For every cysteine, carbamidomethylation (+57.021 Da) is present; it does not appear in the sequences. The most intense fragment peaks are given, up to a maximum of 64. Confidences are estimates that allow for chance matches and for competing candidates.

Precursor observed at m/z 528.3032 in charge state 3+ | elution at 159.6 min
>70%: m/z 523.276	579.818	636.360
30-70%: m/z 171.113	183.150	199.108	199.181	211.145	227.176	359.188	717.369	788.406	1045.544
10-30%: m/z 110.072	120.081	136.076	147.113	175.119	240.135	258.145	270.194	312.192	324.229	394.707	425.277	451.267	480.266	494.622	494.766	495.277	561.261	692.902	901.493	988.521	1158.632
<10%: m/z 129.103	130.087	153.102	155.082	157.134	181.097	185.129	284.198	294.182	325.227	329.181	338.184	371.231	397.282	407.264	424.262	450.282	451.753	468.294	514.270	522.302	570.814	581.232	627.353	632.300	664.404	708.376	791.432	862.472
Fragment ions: 175.12 y1 +R, 338.18 y2 +Y, 451.27 y3 +I, 717.37 y5 +HQ(deam), 359.19 y5++, 788.41 y6 +A, 394.71 y6++, 901.49 y7 +L, 988.52 y8 +S, 494.77 y8++, 1045.54 y9 +G, 523.28 y9++, 1158.63 y10 +L, 579.82 y10++, 636.36 y11++ +L, 692.90 y12++ +I, 494.62 y13+++ +P, 199.11 b2 +TP, 312.19 b3 +I, 425.28 b4 +L, 514.27 y9-H2O++, 570.81 y10-H2O++, 627.35 y11-H2O++, 181.10 b2-H2O, 294.18 b3-H2O, 407.26 b4-H2O, 664.40 b7-H2O, 171.11 a2, 284.20 a3, 397.28 a4, 522.30 precursor-H2O+++, 157.13 internal-LA-CO, 183.15 internal-PI-CO, 185.13 internal-LA, 199.18 internal-IL-CO, 211.15 internal-PI, 227.18 internal-IL, 240.14 internal-LGS-H2O, 258.15 internal-LGS, 324.23 internal-PIL, 329.18 internal-GSLA, 371.23 internal-LLGS, 110.07 H immonium, 136.08 Y immonium
Rank 1: TPILLGSLAHQ(deam)IYR
P(correct): 98%
Runners-up: none in contention
Modified residues: deamidation on Q11
Formula: C73H119N19O20
Mass error: -0.1 ppm
Intensity explained: 87%
Source protein: 3-hydroxyisobutyrate dehydrogenase, mitochondrial (Hibadh, Q99L13)
Protein positions: 297-310
Protein's organism: Mus musculus
Observed mass: 1581.888 Da
Residues the ladder does not order: H10-Q11

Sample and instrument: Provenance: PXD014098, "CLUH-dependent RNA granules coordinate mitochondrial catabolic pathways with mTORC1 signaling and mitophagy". The biological material was derived from Mus musculus. Sample conditions: material: primary hepatocytes; genotype: liver-specific Cluh knockout. The proteins were cleaved with trypsin. Fragmentation was carried out by HCD, with Q Exactive as the instrument.